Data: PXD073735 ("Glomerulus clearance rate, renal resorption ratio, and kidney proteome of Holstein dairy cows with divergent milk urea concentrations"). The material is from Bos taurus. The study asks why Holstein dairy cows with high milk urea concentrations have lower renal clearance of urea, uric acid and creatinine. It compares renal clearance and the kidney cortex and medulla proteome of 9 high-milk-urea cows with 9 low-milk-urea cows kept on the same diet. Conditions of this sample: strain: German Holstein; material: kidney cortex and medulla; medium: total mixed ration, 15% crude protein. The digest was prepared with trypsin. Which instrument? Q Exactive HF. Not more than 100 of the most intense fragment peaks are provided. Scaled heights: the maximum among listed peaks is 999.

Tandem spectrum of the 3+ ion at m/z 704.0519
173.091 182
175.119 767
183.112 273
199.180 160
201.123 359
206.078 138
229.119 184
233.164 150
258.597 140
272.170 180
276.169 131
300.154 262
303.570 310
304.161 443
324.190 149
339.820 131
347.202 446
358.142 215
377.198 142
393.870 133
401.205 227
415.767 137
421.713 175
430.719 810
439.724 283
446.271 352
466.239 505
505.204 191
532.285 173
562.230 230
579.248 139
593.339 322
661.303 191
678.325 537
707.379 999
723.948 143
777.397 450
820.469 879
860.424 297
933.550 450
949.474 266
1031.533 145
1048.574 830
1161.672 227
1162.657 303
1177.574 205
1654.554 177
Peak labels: y1 (175.12), y2 (276.17), y3 (347.20), y4 (446.27), y5 (593.34), y6 (707.38), y7 (820.47), y8 (933.55), y9 (1048.57), y10 (1161.67), b6 (678.33), b7 (777.40), b9 (949.47), b11 (1177.57), y9-NH3 (1031.53), b3-NH3 (358.14), b4-NH3 (505.20), b5-NH3 (562.23), b6-NH3 (661.30), b8-H2O (860.42), internal TA (173.09), internal VT-H2O (183.11), internal VT (201.12), internal ID (229.12), internal AID (300.15), internal TAID (401.21)
Peptide call: QM[Oxidation]VFGVVTAIDLLNFVATR
P(correct): 99%
PTMs: oxidation on M2 | Chemical formula: C96H156N24O27S | Calculated mass: 2109.1292 Da | Error: +2.2 ppm | Intensity explained: 66% | Cleavages seen: 12 of 18 | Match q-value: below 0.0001 | Protein: Cystathionine beta-synthase (CBS, A0A3Q1LSY7) | Protein's organism: Bos taurus | Order taken from the database: Q1-V6, T8-A9